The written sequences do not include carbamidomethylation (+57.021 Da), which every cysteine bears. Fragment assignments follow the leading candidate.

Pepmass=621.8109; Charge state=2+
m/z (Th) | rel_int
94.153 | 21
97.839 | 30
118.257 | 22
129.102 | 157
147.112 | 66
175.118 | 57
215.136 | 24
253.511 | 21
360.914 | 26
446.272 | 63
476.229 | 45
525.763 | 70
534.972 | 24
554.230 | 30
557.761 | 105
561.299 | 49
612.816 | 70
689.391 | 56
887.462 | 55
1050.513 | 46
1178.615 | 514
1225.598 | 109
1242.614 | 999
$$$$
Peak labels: 175.118 [y1 +R]; 446.272 [y4 +ATV]; 561.299 [y5 +D]; 689.391 [y6 +K]; 476.229 [y8++ +M(ox)D]; 557.761 [y9++ +Y]; 554.230 [b4]; 887.462 [y8-CH4SO]; 1050.513 [y9-CH4SO]; 525.763 [y9-CH4SO++]; 1242.614 [precursor]
Ranking:
- KYM(ox)DKDATVR - 99%
Modifications: oxidation on M3
Monoisotopic mass: 1241.6074 Da
Mass error: -0.1 ppm
Intensity explained: 59%
Cleavages seen: 6 of 9
Precursor neutral mass: 1241.607 Da

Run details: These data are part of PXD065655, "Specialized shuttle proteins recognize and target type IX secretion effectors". The sample originates from Flavobacterium johnsoniae. Sample conditions: strain: CJ1827 (streptomycin-resistant derivative of ATCC 17061); material: cell lysate; medium: Casitone Yeast Extract (CYE); extract: anti-GFP co-immunoprecipitation after DSSO cross-linking. The sample was digested using trypsin. Data acquired on Q Exactive Plus. The peak lists were processed by MaxQuant, which moves fragments of known charge to their 1+ m/z.